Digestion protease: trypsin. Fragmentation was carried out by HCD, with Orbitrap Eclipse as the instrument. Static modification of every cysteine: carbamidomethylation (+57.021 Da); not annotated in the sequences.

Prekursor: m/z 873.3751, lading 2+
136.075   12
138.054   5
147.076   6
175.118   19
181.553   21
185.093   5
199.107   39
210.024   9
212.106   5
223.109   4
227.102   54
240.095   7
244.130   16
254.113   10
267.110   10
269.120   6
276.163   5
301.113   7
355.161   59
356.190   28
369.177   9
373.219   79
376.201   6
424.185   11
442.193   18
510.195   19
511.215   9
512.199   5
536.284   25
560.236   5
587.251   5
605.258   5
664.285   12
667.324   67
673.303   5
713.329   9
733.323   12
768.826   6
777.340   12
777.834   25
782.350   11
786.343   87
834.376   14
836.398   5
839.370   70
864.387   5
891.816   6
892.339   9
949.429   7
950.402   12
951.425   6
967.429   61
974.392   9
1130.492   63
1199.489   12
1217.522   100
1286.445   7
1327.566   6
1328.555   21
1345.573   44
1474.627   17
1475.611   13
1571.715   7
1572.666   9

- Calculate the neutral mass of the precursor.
  Neutral mass = 2 × (m/z − 1.00728) = 1744.736 Da.

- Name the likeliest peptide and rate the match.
  1. SSPEQSYQGDMYPTR | 0.99

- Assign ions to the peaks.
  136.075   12 imm. Y
138.054   5 unknown
147.076   6 a2
175.118   19 y1
181.553   21 unknown
185.093   5 int SP
199.107   39 int PT
210.024   9 unknown
212.106   5 unknown
223.109   4 unknown
227.102   54 int PE
240.095   7 unknown
244.130   16 a3
254.113   10 b3-H2O
267.110   10 unknown
269.120   6 unknown
276.163   5 y2
301.113   7 int QGD
355.161   59 int PEQ
356.190   28 y3-NH3
369.177   9 unknown
373.219   79 y3
376.201   6 unknown
424.185   11 unknown
442.193   18 int SPEQ
510.195   19 unknown
511.215   9 b5-H2O
512.199   5 b5-NH3
536.284   25 y4
560.236   5 unknown
587.251   5 unknown
605.258   5 int PEQSY
664.285   12 y11-H2O^2+
667.324   67 y5
673.303   5 y11^2+
713.329   9 unknown
733.323   12 unknown
768.826   6 unknown
777.340   12 y13-H2O^2+
777.834   25 y13-NH3^2+
782.350   11 y6
786.343   87 y13^2+
834.376   14 unknown
836.398   5 unknown
839.370   70 y7
864.387   5 unknown
891.816   6 unknown
892.339   9 unknown
949.429   7 y8-H2O
950.402   12 y8-NH3
951.425   6 unknown
967.429   61 y8
974.392   9 unknown
1130.492   63 y9
1199.489   12 unknown
1217.522   100 y10
1286.445   7 unknown
1327.566   6 y11-H2O
1328.555   21 y11-NH3
1345.573   44 y11
1474.627   17 y12
1475.611   13 unknown
1571.715   7 unknown
1572.666   9 unknown